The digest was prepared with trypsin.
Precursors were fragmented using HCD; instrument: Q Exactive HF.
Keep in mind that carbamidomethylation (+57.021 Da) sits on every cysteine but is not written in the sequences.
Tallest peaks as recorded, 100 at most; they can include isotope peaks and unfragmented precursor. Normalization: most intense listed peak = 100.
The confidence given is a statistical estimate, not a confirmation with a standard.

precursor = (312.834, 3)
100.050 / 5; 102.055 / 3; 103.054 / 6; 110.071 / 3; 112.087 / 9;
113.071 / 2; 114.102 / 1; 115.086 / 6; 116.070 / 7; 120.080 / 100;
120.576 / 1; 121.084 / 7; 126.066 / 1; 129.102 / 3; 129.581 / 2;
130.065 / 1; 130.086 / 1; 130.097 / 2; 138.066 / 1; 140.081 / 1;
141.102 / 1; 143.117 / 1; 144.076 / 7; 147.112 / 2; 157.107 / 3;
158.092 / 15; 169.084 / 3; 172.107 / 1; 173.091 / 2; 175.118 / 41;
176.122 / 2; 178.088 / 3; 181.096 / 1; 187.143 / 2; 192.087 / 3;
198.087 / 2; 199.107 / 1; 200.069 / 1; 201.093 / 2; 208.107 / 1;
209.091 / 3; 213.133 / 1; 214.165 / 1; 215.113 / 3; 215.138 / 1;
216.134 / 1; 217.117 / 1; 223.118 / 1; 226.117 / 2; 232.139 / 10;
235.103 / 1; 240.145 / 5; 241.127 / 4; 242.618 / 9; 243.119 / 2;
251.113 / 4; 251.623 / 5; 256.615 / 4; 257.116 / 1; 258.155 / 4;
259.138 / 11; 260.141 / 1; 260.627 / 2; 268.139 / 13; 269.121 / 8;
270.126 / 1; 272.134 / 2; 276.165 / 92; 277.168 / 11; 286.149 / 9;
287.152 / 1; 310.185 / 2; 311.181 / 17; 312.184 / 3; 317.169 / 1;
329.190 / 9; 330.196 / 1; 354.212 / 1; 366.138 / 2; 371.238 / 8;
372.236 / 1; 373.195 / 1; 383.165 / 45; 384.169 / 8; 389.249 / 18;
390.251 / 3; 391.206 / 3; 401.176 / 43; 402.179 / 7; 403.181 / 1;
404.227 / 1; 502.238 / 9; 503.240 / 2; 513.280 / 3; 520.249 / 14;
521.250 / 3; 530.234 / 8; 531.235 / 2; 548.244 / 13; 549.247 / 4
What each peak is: 175.118 y1, 276.165 y2, 389.249 y3, 404.227 y6^2+, 286.149 b2, 401.176 b3, 201.093 b3^2+, 548.244 b4, 157.107 y1-H2O, 158.092 y1-NH3, 259.138 y2-NH3, 129.581 y2-H2O^2+, 371.238 y3-H2O, 317.169 y5-H2O^2+, 268.139 b2-H2O, 269.121 b2-NH3, 383.165 b3-H2O, 192.087 b3-H2O^2+, 530.234 b4-H2O, 102.055 a1, 258.155 a2, 520.249 a4, 187.143 internal LT-CO, 215.138 internal LT, 272.134 internal RD, 112.087 imm. R-NH3, 120.080 imm. F, 121.084 imm. F iso1, 176.122 y1 iso1, 260.141 y2-NH3 iso1, 270.126 b2-NH3 iso1, 277.168 y2 iso1, 287.152 b2 iso1, 384.169 b3-H2O iso1, 390.251 y3 iso1, 402.179 b3 iso1, 403.181 b3 iso2, 521.250 a4 iso1, 531.235 b4-H2O iso1, 549.247 b4 iso1
Suggested sequence: ERDFLTR - 0.98
Calculated monoisotopic mass: 935.4825 Da; Intensity explained: 74%; Backbone bonds with an ion: 6 of 6; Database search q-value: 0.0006; Observed mass: 935.480 Da; Stretches of unproven order: none